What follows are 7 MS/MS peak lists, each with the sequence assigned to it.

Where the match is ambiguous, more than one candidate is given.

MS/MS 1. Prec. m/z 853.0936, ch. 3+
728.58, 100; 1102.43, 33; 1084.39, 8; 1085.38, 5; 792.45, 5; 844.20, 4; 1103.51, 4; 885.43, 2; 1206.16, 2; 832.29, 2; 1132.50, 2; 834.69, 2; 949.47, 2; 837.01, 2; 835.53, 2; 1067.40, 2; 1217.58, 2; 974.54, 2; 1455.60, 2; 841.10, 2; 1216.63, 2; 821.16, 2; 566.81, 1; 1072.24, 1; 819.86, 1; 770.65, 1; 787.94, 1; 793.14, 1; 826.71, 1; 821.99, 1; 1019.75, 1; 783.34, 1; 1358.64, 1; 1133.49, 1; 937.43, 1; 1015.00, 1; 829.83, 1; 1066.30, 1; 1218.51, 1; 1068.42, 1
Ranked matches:
#1 ITTVNMQDAQPPEPVQAAFSDAVK (strong)
Precursor mass error: +2.3 ppm; Intensity explained: 75%
Peak identities:
728.58, 100 (y14²⁺); 1102.43, 33 (b10); 1084.39, 8 (b10-H2O); 1085.38, 5 (?); 792.45, 5 (y15²⁺); 844.20, 4 (?); 1103.51, 4 (b10+i); 885.43, 2 (?); 1206.16, 2 (b23²⁺); 832.29, 2 (?); 1132.50, 2 (y11); 834.69, 2 (?); 949.47, 2 (y18²⁺); 837.01, 2 (?); 835.53, 2 (?); 1067.40, 2 (?); 1217.58, 2 (?); 974.54, 2 (?); 1455.60, 2 (?); 841.10, 2 (?); 1216.63, 2 (?); 821.16, 2 (?); 566.81, 1 (?); 1072.24, 1 (?); 819.86, 1 (?); 770.65, 1 (?); 787.94, 1 (?); 793.14, 1 (?); 826.71, 1 (?); 821.99, 1 (?); 1019.75, 1 (?); 783.34, 1 (?); 1358.64, 1 (?); 1133.49, 1 (y11+i); 937.43, 1 (?); 1015.00, 1 (?); 829.83, 1 (?); 1066.30, 1 (?); 1218.51, 1 (?); 1068.42, 1 (?)

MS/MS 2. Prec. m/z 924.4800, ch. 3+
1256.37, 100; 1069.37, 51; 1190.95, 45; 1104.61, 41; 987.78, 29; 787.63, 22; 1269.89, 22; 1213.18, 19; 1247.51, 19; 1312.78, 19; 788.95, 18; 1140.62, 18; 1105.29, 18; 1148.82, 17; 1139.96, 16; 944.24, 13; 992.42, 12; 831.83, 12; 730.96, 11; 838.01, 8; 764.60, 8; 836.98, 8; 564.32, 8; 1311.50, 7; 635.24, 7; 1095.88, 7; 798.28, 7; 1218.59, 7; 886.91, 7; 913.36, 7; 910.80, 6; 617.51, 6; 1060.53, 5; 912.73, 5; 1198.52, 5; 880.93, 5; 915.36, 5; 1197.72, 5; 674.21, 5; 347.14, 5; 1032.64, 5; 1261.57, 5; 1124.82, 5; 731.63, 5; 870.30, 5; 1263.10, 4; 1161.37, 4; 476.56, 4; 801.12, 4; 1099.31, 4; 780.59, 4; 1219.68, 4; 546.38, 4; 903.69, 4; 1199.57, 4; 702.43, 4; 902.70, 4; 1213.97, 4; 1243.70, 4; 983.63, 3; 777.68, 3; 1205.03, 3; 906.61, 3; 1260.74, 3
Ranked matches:
#1 IFMTAAYSDVVLNKGENSELLEISK (very strong)
Precursor mass error: +3.0 ppm; Intensity explained: 64%
Peak identities:
1256.37, 100 (y23²⁺); 1069.37, 51 (y19²⁺); 1190.95, 45 (y22²⁺); 1104.61, 41 (y20²⁺); 987.78, 29 (y18²⁺); 787.63, 22 (y14²⁺); 1269.89, 22 (b23²⁺); 1213.18, 19 (b22²⁺); 1247.51, 19 (y23-H2O²⁺ or y23-NH3²⁺); 1312.78, 19 (?); 788.95, 18 (?); 1140.62, 18 (?); 1105.29, 18 (?); 1148.82, 17 (b21²⁺); 1139.96, 16 (?); 944.24, 13 (y17²⁺); 992.42, 12 (?); 831.83, 12 (?); 730.96, 11 (y13²⁺); 838.01, 8 (y23³⁺); 764.60, 8 (?); 836.98, 8 (y15²⁺); 564.32, 8 (b5); 1311.50, 7 (b12); 635.24, 7 (b6); 1095.88, 7 (?); 798.28, 7 (b7); 1218.59, 7 (y11); 886.91, 7 (?); 913.36, 7 (?); 910.80, 6 (?); 617.51, 6 (?); 1060.53, 5 (?); 912.73, 5 (?); 1198.52, 5 (b11); 880.93, 5 (?); 915.36, 5 (?); 1197.72, 5 (?); 674.21, 5 (?); 347.14, 5 (y3); 1032.64, 5 (y9); 1261.57, 5 (?); 1124.82, 5 (?); 731.63, 5 (?); 870.30, 5 (?); 1263.10, 4 (?); 1161.37, 4 (?); 476.56, 4 (?); 801.12, 4 (?); 1099.31, 4 (?); 780.59, 4 (?); 1219.68, 4 (y11+i); 546.38, 4 (?); 903.69, 4 (?); 1199.57, 4 (b11+i); 702.43, 4 (y6); 902.70, 4 (?); 1213.97, 4 (?); 1243.70, 4 (?); 983.63, 3 (?); 777.68, 3 (?); 1205.03, 3 (?); 906.61, 3 (?); 1260.74, 3 (?)

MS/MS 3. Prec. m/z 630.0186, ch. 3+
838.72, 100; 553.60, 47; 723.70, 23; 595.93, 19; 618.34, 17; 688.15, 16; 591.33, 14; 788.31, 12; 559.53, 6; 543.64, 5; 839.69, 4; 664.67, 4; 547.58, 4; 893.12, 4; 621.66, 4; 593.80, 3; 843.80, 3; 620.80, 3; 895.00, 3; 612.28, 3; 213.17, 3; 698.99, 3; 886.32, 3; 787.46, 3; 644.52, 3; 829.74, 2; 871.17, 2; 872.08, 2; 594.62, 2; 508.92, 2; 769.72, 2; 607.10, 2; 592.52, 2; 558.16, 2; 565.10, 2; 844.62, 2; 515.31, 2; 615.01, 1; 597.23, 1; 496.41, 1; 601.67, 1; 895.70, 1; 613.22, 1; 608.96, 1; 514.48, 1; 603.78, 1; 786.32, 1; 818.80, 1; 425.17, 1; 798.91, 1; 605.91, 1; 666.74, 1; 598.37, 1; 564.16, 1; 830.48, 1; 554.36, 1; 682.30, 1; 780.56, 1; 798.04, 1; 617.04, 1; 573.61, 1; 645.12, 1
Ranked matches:
#1 VLTEASTTGRVDDLLGLK (very strong)
Precursor mass error: +1.4 ppm; Intensity explained: 64%
Peak identities:
838.72, 100 (y16²⁺); 553.60, 47 (y16-H2O³⁺); 723.70, 23 (y14²⁺); 595.93, 19 (?); 618.34, 17 (?); 688.15, 16 (y13²⁺); 591.33, 14 (y17-H2O³⁺ or y17-NH3³⁺); 788.31, 12 (y15²⁺); 559.53, 6 (y16³⁺); 543.64, 5 (?); 839.69, 4 (?); 664.67, 4 (?); 547.58, 4 (?); 893.12, 4 (?); 621.66, 4 (?); 593.80, 3 (y11²⁺); 843.80, 3 (?); 620.80, 3 (?); 895.00, 3 (y17²⁺); 612.28, 3 (?); 213.17, 3 (b2); 698.99, 3 (?); 886.32, 3 (?); 787.46, 3 (?); 644.52, 3 (y12²⁺); 829.74, 2 (?); 871.17, 2 (?); 872.08, 2 (?); 594.62, 2 (?); 508.92, 2 (?); 769.72, 2 (?); 607.10, 2 (?); 592.52, 2 (?); 558.16, 2 (?); 565.10, 2 (?); 844.62, 2 (?); 515.31, 2 (?); 615.01, 1 (?); 597.23, 1 (?); 496.41, 1 (?); 601.67, 1 (?); 895.70, 1 (?); 613.22, 1 (?); 608.96, 1 (?); 514.48, 1 (?); 603.78, 1 (?); 786.32, 1 (?); 818.80, 1 (?); 425.17, 1 (?); 798.91, 1 (?); 605.91, 1 (?); 666.74, 1 (?); 598.37, 1 (?); 564.16, 1 (?); 830.48, 1 (?); 554.36, 1 (?); 682.30, 1 (?); 780.56, 1 (?); 798.04, 1 (?); 617.04, 1 (?); 573.61, 1 (?); 645.12, 1 (?)

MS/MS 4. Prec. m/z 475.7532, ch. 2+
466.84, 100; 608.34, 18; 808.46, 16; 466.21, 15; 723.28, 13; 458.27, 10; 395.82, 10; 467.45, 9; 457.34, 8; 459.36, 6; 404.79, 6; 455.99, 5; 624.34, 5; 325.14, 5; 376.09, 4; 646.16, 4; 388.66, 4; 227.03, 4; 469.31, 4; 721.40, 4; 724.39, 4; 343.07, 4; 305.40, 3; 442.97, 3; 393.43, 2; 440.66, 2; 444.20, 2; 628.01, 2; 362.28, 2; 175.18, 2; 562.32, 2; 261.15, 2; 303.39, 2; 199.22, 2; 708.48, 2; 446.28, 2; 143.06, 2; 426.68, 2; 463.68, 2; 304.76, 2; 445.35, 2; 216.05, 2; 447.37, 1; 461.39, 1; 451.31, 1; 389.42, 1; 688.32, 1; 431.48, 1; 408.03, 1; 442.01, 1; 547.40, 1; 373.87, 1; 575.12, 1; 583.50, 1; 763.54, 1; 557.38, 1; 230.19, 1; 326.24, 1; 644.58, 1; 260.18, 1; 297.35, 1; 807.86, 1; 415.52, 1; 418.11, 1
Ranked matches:
#1 AASIMTASAK (very strong)
Precursor mass error: +1.7 ppm; Intensity explained: 53%
Peak identities:
466.84, 100 (precursor-H2O²⁺); 608.34, 18 (y6); 808.46, 16 (y8); 466.21, 15 (?); 723.28, 13 (?); 458.27, 10 (?); 395.82, 10 (y8-H2O²⁺); 467.45, 9 (?); 457.34, 8 (?); 459.36, 6 (?); 404.79, 6 (y8²⁺); 455.99, 5 (?); 624.34, 5 (?); 325.14, 5 (b4-H2O); 376.09, 4 (y4); 646.16, 4 (b7); 388.66, 4 (?); 227.03, 4 (?); 469.31, 4 (?); 721.40, 4 (y7); 724.39, 4 (?); 343.07, 4 (b4); 305.40, 3 (?); 442.97, 3 (?); 393.43, 2 (?); 440.66, 2 (?); 444.20, 2 (?); 628.01, 2 (?); 362.28, 2 (?); 175.18, 2 (?); 562.32, 2 (?); 261.15, 2 (?); 303.39, 2 (?); 199.22, 2 (?); 708.48, 2 (?); 446.28, 2 (?); 143.06, 2 (?); 426.68, 2 (?); 463.68, 2 (?); 304.76, 2 (?); 445.35, 2 (?); 216.05, 2 (?); 447.37, 1 (?); 461.39, 1 (?); 451.31, 1 (?); 389.42, 1 (?); 688.32, 1 (?); 431.48, 1 (?); 408.03, 1 (?); 442.01, 1 (?); 547.40, 1 (?); 373.87, 1 (?); 575.12, 1 (?); 583.50, 1 (?); 763.54, 1 (?); 557.38, 1 (?); 230.19, 1 (?); 326.24, 1 (?); 644.58, 1 (?); 260.18, 1 (?); 297.35, 1 (?); 807.86, 1 (?); 415.52, 1 (?); 418.11, 1 (?)

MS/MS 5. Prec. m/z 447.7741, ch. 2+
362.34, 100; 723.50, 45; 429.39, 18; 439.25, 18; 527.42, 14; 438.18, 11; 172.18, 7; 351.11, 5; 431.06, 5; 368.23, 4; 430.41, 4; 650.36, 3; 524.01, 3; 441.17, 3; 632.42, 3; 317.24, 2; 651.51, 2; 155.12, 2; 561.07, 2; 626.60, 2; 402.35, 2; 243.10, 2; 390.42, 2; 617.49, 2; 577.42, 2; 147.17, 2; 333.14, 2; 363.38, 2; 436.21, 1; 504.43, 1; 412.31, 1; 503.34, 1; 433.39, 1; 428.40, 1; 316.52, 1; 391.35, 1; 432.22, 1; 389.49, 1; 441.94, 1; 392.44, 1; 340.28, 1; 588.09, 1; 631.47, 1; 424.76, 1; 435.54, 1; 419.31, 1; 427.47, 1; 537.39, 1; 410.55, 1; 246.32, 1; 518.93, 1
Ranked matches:
#1 GNPVPIGLK (very strong)
Precursor mass error: +0.2 ppm; Intensity explained: 61%
Peak identities:
362.34, 100 (y7²⁺); 723.50, 45 (y7); 429.39, 18 (?); 439.25, 18 (?); 527.42, 14 (y5); 438.18, 11 (?); 172.18, 7 (b2); 351.11, 5 (b4-NH3); 431.06, 5 (?); 368.23, 4 (b4); 430.41, 4 (?); 650.36, 3 (?); 524.01, 3 (?); 441.17, 3 (?); 632.42, 3 (?); 317.24, 2 (y3); 651.51, 2 (?); 155.12, 2 (b2-NH3); 561.07, 2 (?); 626.60, 2 (?); 402.35, 2 (?); 243.10, 2 (?); 390.42, 2 (?); 617.49, 2 (?); 577.42, 2 (?); 147.17, 2 (?); 333.14, 2 (?); 363.38, 2 (?); 436.21, 1 (?); 504.43, 1 (?); 412.31, 1 (?); 503.34, 1 (?); 433.39, 1 (?); 428.40, 1 (?); 316.52, 1 (?); 391.35, 1 (?); 432.22, 1 (?); 389.49, 1 (?); 441.94, 1 (?); 392.44, 1 (?); 340.28, 1 (?); 588.09, 1 (?); 631.47, 1 (?); 424.76, 1 (?); 435.54, 1 (?); 419.31, 1 (?); 427.47, 1 (?); 537.39, 1 (?); 410.55, 1 (?); 246.32, 1 (?); 518.93, 1 (?)

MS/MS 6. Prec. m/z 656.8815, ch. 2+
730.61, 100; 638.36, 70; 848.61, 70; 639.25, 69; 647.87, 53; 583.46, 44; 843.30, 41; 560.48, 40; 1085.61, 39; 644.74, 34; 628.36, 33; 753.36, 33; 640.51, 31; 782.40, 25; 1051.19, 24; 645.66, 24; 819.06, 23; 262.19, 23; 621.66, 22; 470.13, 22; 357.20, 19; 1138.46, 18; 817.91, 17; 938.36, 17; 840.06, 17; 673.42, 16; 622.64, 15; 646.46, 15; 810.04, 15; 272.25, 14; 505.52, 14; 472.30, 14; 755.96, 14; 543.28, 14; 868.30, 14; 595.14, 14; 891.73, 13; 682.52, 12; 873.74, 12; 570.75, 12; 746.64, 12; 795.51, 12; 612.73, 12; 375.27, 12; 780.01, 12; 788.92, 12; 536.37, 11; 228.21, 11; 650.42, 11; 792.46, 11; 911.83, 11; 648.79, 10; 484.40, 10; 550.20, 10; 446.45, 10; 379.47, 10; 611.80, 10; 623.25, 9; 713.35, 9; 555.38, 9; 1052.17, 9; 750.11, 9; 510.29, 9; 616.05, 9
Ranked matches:
#1 NIEILGLNAISR (very strong)
Precursor mass error: -2.0 ppm; Intensity explained: 40%
Peak identities:
730.61, 100 (y7); 638.36, 70 (?); 848.61, 70 (?); 639.25, 69 (?); 647.87, 53 (precursor-H2O²⁺); 583.46, 44 (b5); 843.30, 41 (y8); 560.48, 40 (y5); 1085.61, 39 (y10); 644.74, 34 (?); 628.36, 33 (?); 753.36, 33 (b7); 640.51, 31 (b6); 782.40, 25 (?); 1051.19, 24 (?); 645.66, 24 (?); 819.06, 23 (?); 262.19, 23 (y2); 621.66, 22 (?); 470.13, 22 (b4); 357.20, 19 (b3); 1138.46, 18 (b11); 817.91, 17 (?); 938.36, 17 (?); 840.06, 17 (?); 673.42, 16 (y6); 622.64, 15 (?); 646.46, 15 (?); 810.04, 15 (?); 272.25, 14 (?); 505.52, 14 (?); 472.30, 14 (?); 755.96, 14 (?); 543.28, 14 (y5-NH3 or y10²⁺); 868.30, 14 (?); 595.14, 14 (?); 891.73, 13 (?); 682.52, 12 (?); 873.74, 12 (?); 570.75, 12 (?); 746.64, 12 (?); 795.51, 12 (?); 612.73, 12 (?); 375.27, 12 (y3); 780.01, 12 (?); 788.92, 12 (?); 536.37, 11 (?); 228.21, 11 (b2); 650.42, 11 (?); 792.46, 11 (?); 911.83, 11 (?); 648.79, 10 (?); 484.40, 10 (?); 550.20, 10 (?); 446.45, 10 (y4); 379.47, 10 (?); 611.80, 10 (?); 623.25, 9 (b6-NH3); 713.35, 9 (y7-NH3); 555.38, 9 (a5); 1052.17, 9 (?); 750.11, 9 (?); 510.29, 9 (?); 616.05, 9 (?)

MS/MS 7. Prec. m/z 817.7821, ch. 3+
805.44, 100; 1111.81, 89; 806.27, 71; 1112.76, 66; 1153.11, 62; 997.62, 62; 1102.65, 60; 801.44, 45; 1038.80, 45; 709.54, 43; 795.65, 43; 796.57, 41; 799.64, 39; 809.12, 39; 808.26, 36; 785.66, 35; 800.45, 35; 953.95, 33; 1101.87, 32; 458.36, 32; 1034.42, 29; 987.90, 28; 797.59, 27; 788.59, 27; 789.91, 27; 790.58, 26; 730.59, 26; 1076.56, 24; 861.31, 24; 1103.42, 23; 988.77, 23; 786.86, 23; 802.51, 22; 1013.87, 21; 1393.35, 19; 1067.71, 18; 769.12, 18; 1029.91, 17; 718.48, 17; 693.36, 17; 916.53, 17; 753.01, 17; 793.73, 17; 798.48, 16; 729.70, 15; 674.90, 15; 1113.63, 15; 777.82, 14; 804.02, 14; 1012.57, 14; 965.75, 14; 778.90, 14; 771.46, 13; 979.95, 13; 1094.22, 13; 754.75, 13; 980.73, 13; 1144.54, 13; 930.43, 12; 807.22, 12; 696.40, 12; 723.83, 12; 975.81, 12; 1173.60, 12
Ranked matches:
#1 TYTITINNIPYVTQVNASTPIK (strong)
Precursor mass error: +7.7 ppm; Intensity explained: 18%
Peak identities:
805.44, 100 (?); 1111.81, 89 (?); 806.27, 71 (?); 1112.76, 66 (?); 1153.11, 62 (b21²⁺); 997.62, 62 (b18²⁺); 1102.65, 60 (?); 801.44, 45 (?); 1038.80, 45 (?); 709.54, 43 (y13²⁺); 795.65, 43 (?); 796.57, 41 (?); 799.64, 39 (?); 809.12, 39 (?); 808.26, 36 (?); 785.66, 35 (?); 800.45, 35 (?); 953.95, 33 (b17²⁺); 1101.87, 32 (?); 458.36, 32 (y4); 1034.42, 29 (b9); 987.90, 28 (?); 797.59, 27 (?); 788.59, 27 (?); 789.91, 27 (?); 790.58, 26 (?); 730.59, 26 (y7); 1076.56, 24 (?); 861.31, 24 (?); 1103.42, 23 (?); 988.77, 23 (?); 786.86, 23 (?); 802.51, 22 (?); 1013.87, 21 (?); 1393.35, 19 (?); 1067.71, 18 (?); 769.12, 18 (?); 1029.91, 17 (?); 718.48, 17 (?); 693.36, 17 (b6); 916.53, 17 (?); 753.01, 17 (?); 793.73, 17 (?); 798.48, 16 (?); 729.70, 15 (?); 674.90, 15 (?); 1113.63, 15 (?); 777.82, 14 (?); 804.02, 14 (?); 1012.57, 14 (?); 965.75, 14 (?); 778.90, 14 (?); 771.46, 13 (?); 979.95, 13 (?); 1094.22, 13 (y20²⁺); 754.75, 13 (?); 980.73, 13 (?); 1144.54, 13 (?); 930.43, 12 (?); 807.22, 12 (?); 696.40, 12 (?); 723.83, 12 (?); 975.81, 12 (?); 1173.60, 12 (?)

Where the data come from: The study's record names Bathymodiolus thermophilus and Bathymodiolus azoricus. Peptides were produced with trypsin as the protease. Fragments were measured at unit resolution, so match them within 0.5 m/z.